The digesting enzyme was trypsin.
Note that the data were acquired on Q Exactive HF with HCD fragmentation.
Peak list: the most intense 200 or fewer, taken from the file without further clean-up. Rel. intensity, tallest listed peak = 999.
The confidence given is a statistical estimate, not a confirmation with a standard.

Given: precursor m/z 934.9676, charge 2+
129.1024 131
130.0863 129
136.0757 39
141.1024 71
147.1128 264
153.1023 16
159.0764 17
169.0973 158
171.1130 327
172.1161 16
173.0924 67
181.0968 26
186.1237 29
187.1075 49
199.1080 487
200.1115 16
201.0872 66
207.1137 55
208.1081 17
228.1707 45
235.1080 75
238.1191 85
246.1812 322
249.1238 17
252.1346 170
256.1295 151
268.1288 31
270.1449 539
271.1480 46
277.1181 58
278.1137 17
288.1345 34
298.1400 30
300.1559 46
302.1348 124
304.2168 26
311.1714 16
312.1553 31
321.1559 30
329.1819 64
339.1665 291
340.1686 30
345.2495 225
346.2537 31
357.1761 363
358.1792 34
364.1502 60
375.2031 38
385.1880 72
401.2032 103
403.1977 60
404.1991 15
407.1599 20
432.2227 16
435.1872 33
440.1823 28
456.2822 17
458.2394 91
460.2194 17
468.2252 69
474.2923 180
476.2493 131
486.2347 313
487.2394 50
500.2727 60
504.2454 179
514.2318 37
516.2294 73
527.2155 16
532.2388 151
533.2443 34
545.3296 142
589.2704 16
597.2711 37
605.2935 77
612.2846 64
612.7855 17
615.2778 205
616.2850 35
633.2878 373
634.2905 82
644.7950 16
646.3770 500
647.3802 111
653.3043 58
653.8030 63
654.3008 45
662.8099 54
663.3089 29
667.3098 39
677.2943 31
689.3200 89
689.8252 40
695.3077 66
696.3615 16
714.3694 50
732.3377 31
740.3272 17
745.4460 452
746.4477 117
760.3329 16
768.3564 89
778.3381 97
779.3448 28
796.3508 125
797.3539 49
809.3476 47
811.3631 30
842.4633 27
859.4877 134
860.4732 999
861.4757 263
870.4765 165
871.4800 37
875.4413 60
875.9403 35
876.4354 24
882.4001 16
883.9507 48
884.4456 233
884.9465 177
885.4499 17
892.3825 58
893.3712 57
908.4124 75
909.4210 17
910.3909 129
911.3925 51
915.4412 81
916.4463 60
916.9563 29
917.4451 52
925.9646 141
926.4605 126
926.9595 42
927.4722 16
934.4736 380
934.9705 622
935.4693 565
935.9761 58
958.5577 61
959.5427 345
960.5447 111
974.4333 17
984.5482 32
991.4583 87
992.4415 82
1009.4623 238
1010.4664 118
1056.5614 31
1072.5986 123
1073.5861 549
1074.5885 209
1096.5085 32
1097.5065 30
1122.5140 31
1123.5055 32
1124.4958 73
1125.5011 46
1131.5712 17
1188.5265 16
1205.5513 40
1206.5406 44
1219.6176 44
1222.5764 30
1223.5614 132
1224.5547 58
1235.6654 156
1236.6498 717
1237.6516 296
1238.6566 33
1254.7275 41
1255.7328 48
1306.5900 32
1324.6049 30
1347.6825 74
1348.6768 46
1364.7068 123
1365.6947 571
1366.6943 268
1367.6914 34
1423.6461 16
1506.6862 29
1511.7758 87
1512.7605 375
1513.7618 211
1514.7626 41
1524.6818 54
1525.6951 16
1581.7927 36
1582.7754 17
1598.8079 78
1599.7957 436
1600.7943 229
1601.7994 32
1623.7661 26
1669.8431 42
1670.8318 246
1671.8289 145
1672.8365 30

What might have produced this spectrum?
TPASFEYNVN[Deamidated]VTAEVVK [firm, 99%]

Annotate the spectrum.
860.4732 = y8, 1236.6498 = y11, 934.9705 = precursor^2+, 1365.6947 = y12, 935.4693 = precursor^2+ isotope, 1073.5861 = y10, 270.1449 = b3, 646.3770 = y6, 199.1080 = b2, 745.4460 = y7, 1599.7957 = y14, 1512.7605 = y13, 633.2878 = b6, 357.1761 = b4, 959.5427 = y9, 171.1130 = a2, 246.1812 = y2, 486.2347 = b5-H2O, 1237.6516 = y11 isotope, 339.1665 = b4-H2O, 1366.6943 = y12 isotope, 147.1128 = y1, 861.4757 = y8 isotope, 1670.8318 = y15, 1009.4623 = b9, 884.4456 = y16^2+, 1600.7943 = y14 isotope, 345.2495 = y3, 1513.7618 = y13 isotope, 1074.5885 = y10 isotope, 615.2778 = b6-H2O, 474.2923 = y4, 504.2454 = b5, 884.9465 = y16^2+ isotope, 252.1346 = b3-H2O, 169.0973 = internal-PA, 256.1295 = internal-PAS, 532.2388 = internal-PASFE, 1671.8289 = y15 isotope, 545.3296 = y5, 925.9646 = precursor-H2O^2+, 1223.5614 = b11, 129.1024 = y1-H2O, 476.2493 = a5, 910.3909 = b8, 130.0863 = y1-NH3, 926.4605 = precursor-H2O^2+ isotope, 796.3508 = b7, 302.1348 = internal-TAE, 1010.4664 = b9 isotope, 746.4477 = y7 isotope, 647.3802 = y6 isotope, 960.5447 = y9 isotope, 401.2032 = internal-VTAE, 778.3381 = b7-H2O, 768.3564 = a7, 991.4583 = b9-H2O, 238.1191 = internal-PAS-H2O, 992.4415 = b9-NH3, 634.2905 = b6 isotope, 605.2935 = a6, 235.1080 = internal-SF, 1347.6825 = y12-H2O, 1124.4958 = b10, 141.1024 = internal-PA-CO, 173.0924 = internal-TA, 695.3077 = internal-PASFEY, 201.0872 = internal-AE, 329.1819 = a4, 364.1502 = internal-SFE, 875.4413 = y16-H2O^2+, 403.1977 = internal-PASF, 892.3825 = b8-H2O, 277.1181 = internal-FE, 935.9761 = precursor^2+ 2nd isotope, 1224.5547 = b11 isotope, 893.3712 = b8-NH3, 207.1137 = internal-SF-CO, 1524.6818 = b14, 911.3925 = b8 isotope, 487.2394 = b5-H2O isotope, 797.3539 = b7 isotope, 1125.5011 = b10 isotope, 271.1480 = b3 isotope, 1348.6768 = y12-H2O isotope, 300.1559 = internal-AEV, 228.1707 = y2-H2O, 1206.5406 = b11-NH3, 1219.6176 = y11-NH3, 926.9595 = precursor-H2O^2+ 2nd isotope, 1514.7626 = y13 2nd isotope, 1205.5513 = b11-H2O, 136.0757 = Y immonium, 1581.7927 = y14-H2O, 875.9403 = y16-H2O^2+ isotope, 616.2850 = b6-H2O isotope, 358.1792 = b4 isotope, 533.2443 = internal-PASFE isotope, 1367.6914 = y12 2nd isotope, 435.1872 = internal-ASFE, 1238.6566 = y11 2nd isotope, 1306.5900 = b12-H2O, 1601.7994 = y14 2nd isotope, 346.2537 = y3 isotope, 1056.5614 = y10-NH3, 1672.8365 = y15 2nd isotope, 1324.6049 = b12, 340.1686 = b4-H2O isotope, 1506.6862 = b14-H2O, 779.3448 = b7-H2O isotope, 440.1823 = internal-FEY, 842.4633 = y8-H2O, 1623.7661 = b15, 181.0968 = b2-H2O, 876.4354 = y16-H2O^2+ 2nd isotope, 159.0764 = internal-AS, 456.2822 = y4-H2O, 249.1238 = internal-FE-CO, 278.1137 = internal-YN, 1582.7754 = y14-NH3, 885.4499 = y16^2+ 2nd isotope, 200.1115 = b2 isotope, 1525.6951 = b14 isotope, 527.2155 = internal-SFEY, 882.4001 = a8, 172.1161 = a2 isotope, 404.1991 = internal-PASF isotope

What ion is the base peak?
Ion: y8. m/z: 860.4732. Corresponds to the last 8 residues (NVTAEVVK), charge 1+.